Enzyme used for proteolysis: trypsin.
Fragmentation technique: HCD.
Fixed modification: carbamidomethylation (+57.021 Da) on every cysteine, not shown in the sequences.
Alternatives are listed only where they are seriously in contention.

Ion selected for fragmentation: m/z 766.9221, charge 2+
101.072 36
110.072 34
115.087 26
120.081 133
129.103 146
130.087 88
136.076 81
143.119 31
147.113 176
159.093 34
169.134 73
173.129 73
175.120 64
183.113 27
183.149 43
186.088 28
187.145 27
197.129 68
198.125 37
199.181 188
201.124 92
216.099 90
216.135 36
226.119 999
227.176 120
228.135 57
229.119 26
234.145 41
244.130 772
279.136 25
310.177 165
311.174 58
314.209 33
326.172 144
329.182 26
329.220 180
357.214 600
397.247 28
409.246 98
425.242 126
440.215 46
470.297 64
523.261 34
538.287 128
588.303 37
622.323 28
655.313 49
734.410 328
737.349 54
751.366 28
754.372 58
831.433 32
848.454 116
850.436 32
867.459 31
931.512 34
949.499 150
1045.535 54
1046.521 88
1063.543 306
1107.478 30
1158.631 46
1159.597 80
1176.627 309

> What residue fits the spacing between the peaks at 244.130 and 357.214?
That is a gap of 113.084, so it matches leucine or isoleucine (L/I) (residue mass 113.084).

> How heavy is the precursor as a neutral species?
From (m/z − 1.00728) × 2 we get 1531.830 Da.

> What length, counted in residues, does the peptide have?
13 residues long.

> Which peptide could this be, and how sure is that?
#1 [Carbamyl]-SLIINTNPVEVYK: 99%

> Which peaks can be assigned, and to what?
b2-H2O at 226.12; b2 at 244.13; b3 at 357.21; y6 at 734.41; y10 at 1176.63; y9 at 1063.54; int LI-CO at 199.18; a3 at 329.22; y1 at 147.11; y2 at 310.18; y8 at 949.50; y1-H2O at 129.10; int PVE at 326.17; y4 at 538.29; int PVEV at 425.24; int LI at 227.18; y7 at 848.45; y3 at 409.25; int VE-CO at 201.12; int NT at 216.10; y1-NH3 at 130.09; y9-NH3 at 1046.52; Y immonium at 136.08; y10-NH3 at 1159.60; int PV-CO at 169.13; int PV at 197.13; b4 at 470.30; int NPV at 311.17; int IN at 228.14; y9-H2O at 1045.54; int NPVE at 440.22; int PVEVY at 588.30; a2 at 216.14; y7-NH3 at 831.43; int INT at 329.18; int VE at 229.12

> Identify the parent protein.
Ras GTPase-activating-like protein IQGAP2 (IQGAP2, Q13576), residues 997 to 1009.